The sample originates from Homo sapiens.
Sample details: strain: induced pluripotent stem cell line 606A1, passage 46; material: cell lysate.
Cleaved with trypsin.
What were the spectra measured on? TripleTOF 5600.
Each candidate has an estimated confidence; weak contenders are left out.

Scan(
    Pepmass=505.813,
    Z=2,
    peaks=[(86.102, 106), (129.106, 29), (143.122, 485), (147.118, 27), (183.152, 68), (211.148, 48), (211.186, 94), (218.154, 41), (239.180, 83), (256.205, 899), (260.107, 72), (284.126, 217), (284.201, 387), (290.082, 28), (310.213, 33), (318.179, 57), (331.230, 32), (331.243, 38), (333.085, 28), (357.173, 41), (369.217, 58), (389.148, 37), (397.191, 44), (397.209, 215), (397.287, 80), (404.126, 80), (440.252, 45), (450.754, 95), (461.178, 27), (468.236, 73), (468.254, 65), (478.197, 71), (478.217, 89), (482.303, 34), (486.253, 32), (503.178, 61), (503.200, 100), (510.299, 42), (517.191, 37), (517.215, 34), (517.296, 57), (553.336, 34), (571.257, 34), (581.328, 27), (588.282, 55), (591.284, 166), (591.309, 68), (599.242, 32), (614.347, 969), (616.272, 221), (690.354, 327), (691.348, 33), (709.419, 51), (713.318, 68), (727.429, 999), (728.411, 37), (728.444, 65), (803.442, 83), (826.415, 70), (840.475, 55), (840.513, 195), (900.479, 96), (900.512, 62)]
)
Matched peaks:
m/z 517.30: y4
m/z 614.35: y5
m/z 727.43: y6
m/z 284.20: b3
m/z 397.29: b4
m/z 256.21: a3
m/z 183.15: int. IP-28
m/z 211.15: int. IP
Best hit: LAVIPWGVR (confidence 75%)
Neutral mass: 1009.611 Da